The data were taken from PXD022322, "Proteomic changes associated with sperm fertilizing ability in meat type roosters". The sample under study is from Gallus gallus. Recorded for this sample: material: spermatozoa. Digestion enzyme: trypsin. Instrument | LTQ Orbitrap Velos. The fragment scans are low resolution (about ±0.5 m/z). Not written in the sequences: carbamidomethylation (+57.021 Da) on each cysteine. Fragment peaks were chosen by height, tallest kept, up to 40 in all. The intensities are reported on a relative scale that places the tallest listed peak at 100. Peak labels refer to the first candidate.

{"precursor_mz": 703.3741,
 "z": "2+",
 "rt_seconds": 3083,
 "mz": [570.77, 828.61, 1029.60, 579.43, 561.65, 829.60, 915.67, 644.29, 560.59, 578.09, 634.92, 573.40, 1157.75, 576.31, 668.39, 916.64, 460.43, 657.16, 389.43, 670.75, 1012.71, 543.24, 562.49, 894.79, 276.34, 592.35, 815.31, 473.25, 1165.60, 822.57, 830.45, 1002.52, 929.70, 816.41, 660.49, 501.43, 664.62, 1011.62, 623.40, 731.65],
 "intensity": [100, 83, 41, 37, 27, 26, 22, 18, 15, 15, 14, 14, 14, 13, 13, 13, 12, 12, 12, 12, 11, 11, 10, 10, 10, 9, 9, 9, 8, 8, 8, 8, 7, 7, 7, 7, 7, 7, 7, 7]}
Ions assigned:
y2 +TR	276.34
y3 +L	389.43
y4 +A	460.43
y5 +L	573.40
y7 +SA	731.65
y8 +P	828.61
y9 +S	915.67
y10 +N	1029.60
y11 +Q	1157.75
y11²⁺	579.43
y10-H2O	1011.62
y10-NH3	1012.71
y11-H2O²⁺	570.77
b4-H2O	473.25
b9-NH3	929.70
y6 or y12-H2O²⁺	644.29
y8 isotope	829.60
y9 isotope	916.64
Best hit: TFQNSPSALALTR
Est. probability: 0.99
Competing matches: none found
Modified residues: none
Theoretical neutral mass: 1404.7361 Da
Precursor error: -1.8 ppm
Intensity explained: 65%
Bonds covered: 9 of 12
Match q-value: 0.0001
Protein: Dynein axonemal heavy chain 7 (DNAH7, A0A8V0Y8G8)
Species: Gallus gallus
Neutral mass: 1404.734 Da